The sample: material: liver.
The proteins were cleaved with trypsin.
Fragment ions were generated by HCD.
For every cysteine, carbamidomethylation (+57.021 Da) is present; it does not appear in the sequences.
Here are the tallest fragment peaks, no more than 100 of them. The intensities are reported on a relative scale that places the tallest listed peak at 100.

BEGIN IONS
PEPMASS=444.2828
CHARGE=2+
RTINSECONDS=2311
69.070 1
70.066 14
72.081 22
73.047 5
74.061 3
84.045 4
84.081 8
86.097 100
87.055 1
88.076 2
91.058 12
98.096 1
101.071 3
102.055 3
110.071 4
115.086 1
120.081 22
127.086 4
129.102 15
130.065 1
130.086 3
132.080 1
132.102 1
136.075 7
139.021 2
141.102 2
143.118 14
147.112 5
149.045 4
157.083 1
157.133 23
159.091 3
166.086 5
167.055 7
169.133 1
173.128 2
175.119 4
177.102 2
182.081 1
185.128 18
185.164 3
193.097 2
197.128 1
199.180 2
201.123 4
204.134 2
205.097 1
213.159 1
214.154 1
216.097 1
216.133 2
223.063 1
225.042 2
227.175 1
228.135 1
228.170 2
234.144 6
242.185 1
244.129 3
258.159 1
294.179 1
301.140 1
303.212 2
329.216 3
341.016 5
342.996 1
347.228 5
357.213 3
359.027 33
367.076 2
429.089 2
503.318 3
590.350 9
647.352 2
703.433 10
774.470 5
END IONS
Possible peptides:
- LALSGVLSK | 0.99
PTMs: none
Formula: C40H74N10O12
Calculated mass: 886.5488 Da
Share of listed intensity explained: 55%
Cleavages seen: 7 of 8
Precursor neutral mass: 886.551 Da
Cleavage: one end was not made by the enzyme
Residues the ladder does not order: G5-V6
Fragment matches: y1 (147.112), y2 (234.144), y3 (347.228), y5 (503.318), y6 (590.350), y7 (703.433), y8 (774.470), b2 (185.128), y1-H2O (129.102), y1-NH3 (130.086), y2-H2O (216.133), y3-H2O (329.216), a2 (157.133), LS-CO internal (173.128), VL-CO internal (185.164), LS internal (201.123), VL internal (213.159), SGV internal (244.129), LSGV internal (357.213), imm(V) (72.081), imm(K-NH3) (84.081), imm(L/I) (86.097)